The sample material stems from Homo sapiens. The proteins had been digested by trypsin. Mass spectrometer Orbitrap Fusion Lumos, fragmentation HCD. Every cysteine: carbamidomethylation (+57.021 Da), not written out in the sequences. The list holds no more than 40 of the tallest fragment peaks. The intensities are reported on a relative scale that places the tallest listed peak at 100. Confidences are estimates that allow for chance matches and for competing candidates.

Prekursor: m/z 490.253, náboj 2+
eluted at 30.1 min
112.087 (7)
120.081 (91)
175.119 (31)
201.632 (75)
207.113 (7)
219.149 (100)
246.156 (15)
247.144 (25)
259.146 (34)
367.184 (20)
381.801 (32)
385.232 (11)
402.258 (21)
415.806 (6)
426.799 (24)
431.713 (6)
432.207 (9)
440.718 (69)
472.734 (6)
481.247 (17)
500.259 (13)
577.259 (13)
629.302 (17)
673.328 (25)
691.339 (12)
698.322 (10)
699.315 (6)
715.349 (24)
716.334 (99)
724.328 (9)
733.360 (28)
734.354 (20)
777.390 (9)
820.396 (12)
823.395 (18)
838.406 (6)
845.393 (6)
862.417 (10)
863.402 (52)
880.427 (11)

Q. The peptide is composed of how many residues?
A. 8 residues long.

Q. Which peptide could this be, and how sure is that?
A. VFSEDRAR
Confidence: very strong

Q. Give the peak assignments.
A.
* 112.087 = imm. R-NH3
* 120.081 = imm. F
* 175.119 = y(1)
* 219.149 = a(2)
* 246.156 = y(2)
* 247.144 = b(2)
* 259.146 = y(4)²⁺
* 367.184 = y(6)²⁺
* 385.232 = y(3)-NH3
* 402.258 = y(3)
* 431.713 = y(7)-H2O²⁺
* 432.207 = y(7)-NH3²⁺
* 440.718 = y(7)²⁺
* 481.247 = precursor-H2O²⁺
* 500.259 = y(4)-NH3
* 629.302 = y(5)-NH3
* 715.349 = y(6)-H2O
* 716.334 = b(6)-H2O
* 733.360 = y(6)
* 734.354 = b(6)
* 862.417 = y(7)-H2O
* 863.402 = y(7)-NH3
* 880.427 = y(7)

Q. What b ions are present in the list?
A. b2 and b6.

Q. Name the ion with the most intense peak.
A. The ion at m/z 219.149 is a(2), corresponding to the first 2 residues (VF), charge 1+, minus CO.

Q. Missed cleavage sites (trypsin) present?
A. Missed cleavage count: 1; located after R6.